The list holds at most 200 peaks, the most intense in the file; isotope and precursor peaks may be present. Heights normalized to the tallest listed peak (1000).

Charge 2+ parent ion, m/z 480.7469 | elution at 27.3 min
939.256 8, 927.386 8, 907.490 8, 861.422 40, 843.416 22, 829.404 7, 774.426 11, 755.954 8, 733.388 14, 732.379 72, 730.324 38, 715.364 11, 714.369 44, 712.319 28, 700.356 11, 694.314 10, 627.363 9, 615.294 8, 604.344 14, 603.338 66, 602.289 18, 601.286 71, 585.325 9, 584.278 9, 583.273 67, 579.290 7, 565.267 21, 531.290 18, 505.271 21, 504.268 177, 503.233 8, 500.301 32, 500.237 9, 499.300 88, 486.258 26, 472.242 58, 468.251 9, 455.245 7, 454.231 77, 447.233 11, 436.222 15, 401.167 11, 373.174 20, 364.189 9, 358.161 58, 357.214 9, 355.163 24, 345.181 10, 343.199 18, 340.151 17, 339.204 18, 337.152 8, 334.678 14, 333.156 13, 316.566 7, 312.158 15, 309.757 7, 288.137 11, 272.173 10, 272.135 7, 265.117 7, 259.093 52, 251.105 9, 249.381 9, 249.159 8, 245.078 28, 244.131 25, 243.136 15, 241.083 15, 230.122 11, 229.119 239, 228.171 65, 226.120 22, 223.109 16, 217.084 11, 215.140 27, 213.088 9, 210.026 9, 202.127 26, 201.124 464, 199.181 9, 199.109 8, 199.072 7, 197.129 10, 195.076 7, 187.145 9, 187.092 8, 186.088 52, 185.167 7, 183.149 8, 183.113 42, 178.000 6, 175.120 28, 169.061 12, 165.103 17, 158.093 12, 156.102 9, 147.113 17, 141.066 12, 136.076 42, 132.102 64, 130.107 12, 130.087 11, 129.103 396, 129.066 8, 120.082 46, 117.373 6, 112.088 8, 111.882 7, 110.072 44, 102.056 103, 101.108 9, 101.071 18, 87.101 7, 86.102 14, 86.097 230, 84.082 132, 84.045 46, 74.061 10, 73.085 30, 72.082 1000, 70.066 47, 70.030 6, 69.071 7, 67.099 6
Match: VEEVKDEL
Assignment confidence: 0.99
Modified residues: none
Chemical formula: C41H69N9O17
Calculated mass: 959.4811 Da
Mass error: -2.0 ppm
Explained intensity: 65%
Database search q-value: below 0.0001
Taxon: Gibberella zeae
Precursor neutral mass: 959.479 Da
Stretches of unproven order: none
Peaks accounted for:
m/z 132.10: y1
m/z 504.27: y4
m/z 603.34: y5
m/z 732.38: y6
m/z 861.42: y7
m/z 229.12: b2
m/z 358.16: b3
m/z 585.33: b5
m/z 700.36: b6
m/z 829.40: b7
m/z 243.14: y2-H2O
m/z 486.26: y4-H2O
m/z 714.37: y6-H2O
m/z 843.42: y7-H2O
m/z 340.15: b3-H2O
m/z 201.12: a2
m/z 217.08: DE-CO internal
m/z 228.17: VK internal
m/z 241.08: EE-H2O internal
m/z 244.13: KD internal
m/z 245.08: DE internal
m/z 259.09: EE internal
m/z 339.20: EVK-H2O internal
m/z 343.20: VKD internal
m/z 355.16: KDE-H2O internal
m/z 357.21: EVK internal
m/z 373.17: KDE internal
m/z 472.24: EVKD internal
m/z 72.08: Imm-V
m/z 84.05: Imm-E-H2O
m/z 84.08: Imm-K-NH3
m/z 86.10: Imm-L/I
m/z 101.11: Imm-K
m/z 102.06: Imm-E
m/z 73.09: Imm-V 13C
m/z 87.10: Imm-L/I 13C
m/z 202.13: a2 13C
m/z 230.12: b2 13C
m/z 505.27: y4 13C
m/z 604.34: y5 13C
m/z 733.39: y6 13C

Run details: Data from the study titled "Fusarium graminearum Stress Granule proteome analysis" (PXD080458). Species of origin: Fusarium graminearum. The sample: extract: stress granule-enriched fraction. Protease: trypsin. Instrument: Q Exactive.